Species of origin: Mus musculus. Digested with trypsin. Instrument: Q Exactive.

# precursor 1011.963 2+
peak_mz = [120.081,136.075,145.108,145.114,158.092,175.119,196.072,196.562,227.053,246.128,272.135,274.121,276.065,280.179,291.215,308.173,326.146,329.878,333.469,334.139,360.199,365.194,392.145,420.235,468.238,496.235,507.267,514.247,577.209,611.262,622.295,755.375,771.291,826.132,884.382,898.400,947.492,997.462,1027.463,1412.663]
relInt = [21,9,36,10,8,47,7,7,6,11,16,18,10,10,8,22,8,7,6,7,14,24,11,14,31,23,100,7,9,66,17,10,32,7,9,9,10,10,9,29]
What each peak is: 175.12 y1, 360.20 y3, 507.27 y4, 622.30 y5, 898.40 y7, 1412.66 y11, 308.17 b1, 365.19 b2, 496.24 b3, 611.26 b4, 771.29 b5, 884.38 b6, 997.46 b7, 158.09 y1-NH3, 272.14 y2-NH3, 280.18 a1, 468.24 a3, 246.13 int(C[+57.0215]L-CO), 274.12 int(C[+57.0215]L), 276.07 int(N[+0.9840]C[+57.0215]), 334.14 int(DFA), 392.15 int(FED), 120.08 immonium F, 136.08 immonium Y, 145.11 intact tag
Peptide: [+144.1021]-YGMN[+0.9840]C[+57.0215]LIQFEDFANR - very strong, 99%
Mods: an iTRAQ 4-plex tag on the N-terminus, deamidation on N4 and carbamidomethylation on C5 | Explained intensity: 82% | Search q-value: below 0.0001 | Source protein: NADP-dependent malic enzyme (Me1, P06801) | Taxon: Mus musculus | Order not shown by the fragments: F9-E10, A13-N14